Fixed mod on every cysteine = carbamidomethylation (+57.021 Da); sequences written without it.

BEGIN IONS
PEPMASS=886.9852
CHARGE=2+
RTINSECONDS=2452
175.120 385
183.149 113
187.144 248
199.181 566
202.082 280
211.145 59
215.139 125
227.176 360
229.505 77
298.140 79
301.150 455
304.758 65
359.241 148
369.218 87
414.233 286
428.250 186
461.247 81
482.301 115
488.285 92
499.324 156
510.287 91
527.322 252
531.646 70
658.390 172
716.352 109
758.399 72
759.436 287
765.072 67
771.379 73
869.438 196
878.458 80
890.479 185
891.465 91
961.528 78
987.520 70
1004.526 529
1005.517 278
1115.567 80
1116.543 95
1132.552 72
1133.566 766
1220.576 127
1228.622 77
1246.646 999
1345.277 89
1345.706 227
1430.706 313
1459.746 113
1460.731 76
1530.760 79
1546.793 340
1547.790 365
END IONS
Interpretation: IISNVLENMTGLEALR (secure, 99%)
Modified residues: none | Error: +3.2 ppm | Explained intensity: 71% | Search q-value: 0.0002 | Precursor neutral mass: 1771.956 Da | Stretches of unproven order: G11-L12, A14-L15
Fragment matches: y_1+ = 175.120 | y_3+ = 359.241 | y_4+ = 488.285 | y_6+ = 658.390 | y_7+ = 759.436 | y_8+ = 890.479 | y_9+ = 1004.526 | y_10+ = 1133.566 | y_11+ = 1246.646 | y_12+ = 1345.706 | y_13+ = 1459.746 | y_14+ = 1546.793 | b_2+ = 227.176 | b_4+ = 428.250 | b_5+ = 527.322 | b_10+ = 1115.567 | y_10-NH3+ = 1116.543 | b_5-NH3+ = 510.287 | a_2+ = 199.181 | a_5+ = 499.324 | SN internal = 202.082 | SNV internal = 301.150 | ISNV internal = 414.233 | y_14+ isotope = 1547.790

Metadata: For digestion, trypsin was used. Ion dissociation was performed by HCD.